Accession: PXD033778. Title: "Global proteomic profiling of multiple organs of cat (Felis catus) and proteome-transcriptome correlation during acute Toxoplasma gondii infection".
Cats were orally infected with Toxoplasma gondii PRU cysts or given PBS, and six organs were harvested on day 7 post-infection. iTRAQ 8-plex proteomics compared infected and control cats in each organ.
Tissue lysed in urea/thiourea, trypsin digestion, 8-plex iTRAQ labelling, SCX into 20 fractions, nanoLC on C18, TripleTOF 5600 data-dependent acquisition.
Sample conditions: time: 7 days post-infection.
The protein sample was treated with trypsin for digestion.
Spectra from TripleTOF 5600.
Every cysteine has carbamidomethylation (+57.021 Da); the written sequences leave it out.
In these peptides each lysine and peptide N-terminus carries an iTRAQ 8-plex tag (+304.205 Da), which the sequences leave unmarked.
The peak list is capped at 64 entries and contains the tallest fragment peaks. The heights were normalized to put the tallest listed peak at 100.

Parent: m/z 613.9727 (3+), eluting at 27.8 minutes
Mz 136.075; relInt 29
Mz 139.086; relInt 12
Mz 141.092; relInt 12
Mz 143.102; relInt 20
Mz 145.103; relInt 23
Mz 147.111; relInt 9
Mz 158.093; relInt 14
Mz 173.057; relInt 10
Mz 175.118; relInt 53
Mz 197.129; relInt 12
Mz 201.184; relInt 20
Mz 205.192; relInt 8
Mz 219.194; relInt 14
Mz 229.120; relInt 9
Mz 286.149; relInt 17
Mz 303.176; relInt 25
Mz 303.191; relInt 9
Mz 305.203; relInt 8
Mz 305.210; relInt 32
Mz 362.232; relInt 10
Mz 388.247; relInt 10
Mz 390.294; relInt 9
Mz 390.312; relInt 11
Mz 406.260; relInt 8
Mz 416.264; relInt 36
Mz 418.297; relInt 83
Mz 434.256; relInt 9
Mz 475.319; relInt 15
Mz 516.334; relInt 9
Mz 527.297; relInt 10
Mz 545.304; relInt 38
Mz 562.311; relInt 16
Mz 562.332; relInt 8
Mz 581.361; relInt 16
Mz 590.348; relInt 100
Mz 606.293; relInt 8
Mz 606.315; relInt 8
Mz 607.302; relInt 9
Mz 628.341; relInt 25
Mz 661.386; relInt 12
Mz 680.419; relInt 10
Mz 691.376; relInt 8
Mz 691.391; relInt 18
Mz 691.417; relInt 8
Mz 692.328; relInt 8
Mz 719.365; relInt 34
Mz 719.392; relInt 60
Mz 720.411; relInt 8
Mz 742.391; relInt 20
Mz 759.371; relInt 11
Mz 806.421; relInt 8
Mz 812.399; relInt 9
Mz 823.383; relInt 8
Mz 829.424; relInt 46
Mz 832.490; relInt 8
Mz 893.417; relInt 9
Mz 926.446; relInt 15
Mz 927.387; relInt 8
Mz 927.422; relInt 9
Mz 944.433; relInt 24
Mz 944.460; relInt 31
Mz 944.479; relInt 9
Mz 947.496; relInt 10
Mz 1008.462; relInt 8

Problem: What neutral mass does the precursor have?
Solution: Using (m/z − 1.00728) × 3, the mass is 1838.896 Da.

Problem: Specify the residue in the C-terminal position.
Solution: Residue: arginine (R).

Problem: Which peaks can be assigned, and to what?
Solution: y1 +R = 175.118 | y2 +Q = 303.176 | y3 +L = 416.264 | y4 +E = 545.304 | y5 +M[+15.9949] = 692.328 | y7 +SN = 893.417 | b1 +I = 418.297 | b2 +G = 475.319 | b3 +D = 590.348 | b4 +E = 719.392 | b6 +LD = 947.496 | y1-17 = 158.093 | y2-17 = 286.149 | y4-18 = 527.297 | y5-64 = 628.341 | y6-64 = 742.391 | a1 = 390.294 | a4 = 691.391 | internal GD = 173.057 | internal LD = 229.120

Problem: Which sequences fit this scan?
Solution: IGDELDSNM[+15.9949]ELQR
Confidence: 0.99

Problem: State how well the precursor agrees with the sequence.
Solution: Theoretical m/z = 613.9735, thus error = -1.3 ppm.